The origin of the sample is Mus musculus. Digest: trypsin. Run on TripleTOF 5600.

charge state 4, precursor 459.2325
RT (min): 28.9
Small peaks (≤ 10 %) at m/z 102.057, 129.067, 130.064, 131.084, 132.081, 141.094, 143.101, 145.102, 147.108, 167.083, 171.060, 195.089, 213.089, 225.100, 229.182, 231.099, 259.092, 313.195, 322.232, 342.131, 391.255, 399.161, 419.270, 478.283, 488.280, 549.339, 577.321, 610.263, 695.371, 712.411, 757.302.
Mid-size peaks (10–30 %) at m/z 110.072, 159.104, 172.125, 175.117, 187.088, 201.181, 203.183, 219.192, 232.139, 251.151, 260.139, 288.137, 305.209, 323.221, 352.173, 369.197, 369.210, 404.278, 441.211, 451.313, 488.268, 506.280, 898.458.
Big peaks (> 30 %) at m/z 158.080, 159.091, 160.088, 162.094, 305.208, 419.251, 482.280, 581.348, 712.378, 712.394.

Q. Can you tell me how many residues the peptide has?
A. 13 residues.

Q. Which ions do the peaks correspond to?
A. y1 (175.117) | y2 (232.139) | y3 (369.197) | y4 (482.280) | y5 (581.348) | y7 (898.458) | b1 (419.251) | b2 (506.280) | b3 (577.321) | y3-NH3 (352.173) | b2-H2O (488.268) | a1 (391.255) | Imm-H (110.072) | Imm-W (159.091) | intact tag (305.209)

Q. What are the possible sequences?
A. (+304.21)-NSAEETWMVIHGR
Conf.: very high

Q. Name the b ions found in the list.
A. b1, b2 and b3.

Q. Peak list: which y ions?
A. y1, y2, y3, y4, y5 and y7.

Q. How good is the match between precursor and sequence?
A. The m/z calculates to 459.2359, so the error is -7.5 ppm.